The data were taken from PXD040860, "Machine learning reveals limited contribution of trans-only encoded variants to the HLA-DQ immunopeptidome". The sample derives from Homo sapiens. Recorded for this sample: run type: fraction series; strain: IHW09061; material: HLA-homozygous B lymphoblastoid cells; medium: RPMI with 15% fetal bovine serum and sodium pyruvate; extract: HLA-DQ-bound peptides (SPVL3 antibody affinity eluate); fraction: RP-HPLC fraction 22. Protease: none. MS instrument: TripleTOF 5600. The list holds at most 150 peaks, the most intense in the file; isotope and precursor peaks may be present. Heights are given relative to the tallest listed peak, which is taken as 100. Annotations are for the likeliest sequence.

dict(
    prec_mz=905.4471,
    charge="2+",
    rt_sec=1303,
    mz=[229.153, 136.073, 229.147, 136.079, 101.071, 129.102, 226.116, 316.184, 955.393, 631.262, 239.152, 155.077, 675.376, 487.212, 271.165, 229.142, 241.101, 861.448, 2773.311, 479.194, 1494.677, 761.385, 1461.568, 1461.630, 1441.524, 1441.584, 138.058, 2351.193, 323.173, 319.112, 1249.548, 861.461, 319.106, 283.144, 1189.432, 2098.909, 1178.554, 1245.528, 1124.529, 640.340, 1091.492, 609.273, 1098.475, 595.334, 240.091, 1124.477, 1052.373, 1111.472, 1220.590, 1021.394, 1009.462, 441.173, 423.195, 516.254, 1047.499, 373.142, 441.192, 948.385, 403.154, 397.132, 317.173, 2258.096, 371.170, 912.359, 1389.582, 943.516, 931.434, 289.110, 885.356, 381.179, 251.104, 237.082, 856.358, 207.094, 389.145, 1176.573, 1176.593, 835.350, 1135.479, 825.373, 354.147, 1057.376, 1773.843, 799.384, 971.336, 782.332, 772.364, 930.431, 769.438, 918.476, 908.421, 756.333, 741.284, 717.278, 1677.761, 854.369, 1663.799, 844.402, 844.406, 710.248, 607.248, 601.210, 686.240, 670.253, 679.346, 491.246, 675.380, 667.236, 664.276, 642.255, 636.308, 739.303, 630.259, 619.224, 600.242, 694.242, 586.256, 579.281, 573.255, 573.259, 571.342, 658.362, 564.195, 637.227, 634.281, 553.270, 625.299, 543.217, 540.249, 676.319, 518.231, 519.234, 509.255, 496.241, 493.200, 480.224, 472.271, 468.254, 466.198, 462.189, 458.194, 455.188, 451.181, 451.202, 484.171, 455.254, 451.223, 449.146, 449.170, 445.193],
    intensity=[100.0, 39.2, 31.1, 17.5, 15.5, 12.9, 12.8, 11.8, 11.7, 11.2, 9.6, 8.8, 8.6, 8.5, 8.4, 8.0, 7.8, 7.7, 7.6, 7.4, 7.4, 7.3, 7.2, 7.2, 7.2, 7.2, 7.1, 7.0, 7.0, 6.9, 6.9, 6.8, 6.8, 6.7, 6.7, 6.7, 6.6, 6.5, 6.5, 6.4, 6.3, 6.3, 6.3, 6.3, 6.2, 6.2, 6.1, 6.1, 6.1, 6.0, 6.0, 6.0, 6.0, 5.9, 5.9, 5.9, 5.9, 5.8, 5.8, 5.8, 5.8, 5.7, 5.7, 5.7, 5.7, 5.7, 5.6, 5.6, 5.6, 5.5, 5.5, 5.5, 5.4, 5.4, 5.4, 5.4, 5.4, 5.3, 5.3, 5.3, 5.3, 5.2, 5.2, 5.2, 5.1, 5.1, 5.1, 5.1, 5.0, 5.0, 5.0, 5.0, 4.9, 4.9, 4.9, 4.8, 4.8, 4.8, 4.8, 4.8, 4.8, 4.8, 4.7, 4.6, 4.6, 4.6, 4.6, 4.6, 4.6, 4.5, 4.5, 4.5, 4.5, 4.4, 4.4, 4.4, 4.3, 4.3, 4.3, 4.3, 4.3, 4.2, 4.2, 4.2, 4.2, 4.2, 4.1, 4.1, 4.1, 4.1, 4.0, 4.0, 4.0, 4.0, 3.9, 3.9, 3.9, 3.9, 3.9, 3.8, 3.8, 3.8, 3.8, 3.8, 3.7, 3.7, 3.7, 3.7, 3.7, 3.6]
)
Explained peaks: [(229.153, "y2 +PL"), (316.184, "y3 +S"), (1135.479, "y11"), (675.376, "b6"), (861.461, "b7 +W"), (918.476, "b8 +G"), (1176.573, "b10 +EE"), (1494.677, "b14"), (1245.528, "y12-H2O"), (451.223, "b8-NH3^2"), (373.142, "internal WGE"), (101.071, "immonium Q")]
Putative peptide: GKFITQWGEESSGSSPL 90%
Molecular formula: C80H120N20O28
Matched intensity: 18%
Protein match: Peptidyl-glycine alpha-amidating monooxygenase (PAM, P19021)
Protein positions: 663-679
Species: Homo sapiens